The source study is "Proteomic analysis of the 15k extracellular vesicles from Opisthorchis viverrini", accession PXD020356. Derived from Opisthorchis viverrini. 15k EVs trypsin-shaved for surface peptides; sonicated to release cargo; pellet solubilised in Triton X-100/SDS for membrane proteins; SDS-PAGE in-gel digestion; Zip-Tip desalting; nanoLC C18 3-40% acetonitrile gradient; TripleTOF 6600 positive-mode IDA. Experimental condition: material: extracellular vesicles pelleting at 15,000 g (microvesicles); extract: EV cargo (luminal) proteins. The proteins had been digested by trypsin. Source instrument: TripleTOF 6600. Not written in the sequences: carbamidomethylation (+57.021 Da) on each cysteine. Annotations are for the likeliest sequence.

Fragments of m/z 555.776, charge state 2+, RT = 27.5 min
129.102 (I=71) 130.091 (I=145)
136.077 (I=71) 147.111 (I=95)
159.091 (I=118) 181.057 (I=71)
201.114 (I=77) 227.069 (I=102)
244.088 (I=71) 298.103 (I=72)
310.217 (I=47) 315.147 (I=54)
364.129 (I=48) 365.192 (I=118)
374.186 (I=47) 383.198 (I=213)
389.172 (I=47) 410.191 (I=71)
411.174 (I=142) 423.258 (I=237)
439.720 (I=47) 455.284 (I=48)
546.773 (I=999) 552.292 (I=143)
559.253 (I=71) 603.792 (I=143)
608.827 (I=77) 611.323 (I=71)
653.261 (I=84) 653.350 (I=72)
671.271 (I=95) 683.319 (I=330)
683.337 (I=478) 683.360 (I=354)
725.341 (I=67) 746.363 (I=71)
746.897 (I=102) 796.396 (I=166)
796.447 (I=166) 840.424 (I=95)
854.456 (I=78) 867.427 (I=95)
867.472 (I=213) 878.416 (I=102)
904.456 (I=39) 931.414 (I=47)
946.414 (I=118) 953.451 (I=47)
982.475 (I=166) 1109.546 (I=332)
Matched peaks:
- y1 +K, 147.11
- y3 +YL, 423.26
- y4 +E, 552.29
- y5 +M, 683.34
- y7 +AI, 867.47
- y8 +D, 982.48
- b2 +QD, 244.09
- b5 +AIM, 559.25
- y1-H2O, 129.10
- b2-NH3, 227.07
- b3-NH3, 298.10
- b6-NH3, 671.27
- b8-H2O, 946.41
- precursor-H2O 2+, 546.77
- imm. Y, 136.08
Peptide: QDAIMEYLK
Probability correct: 0.99
Elemental formula: C49H79N11O16S | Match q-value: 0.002 | Precursor neutral mass: 1109.537 Da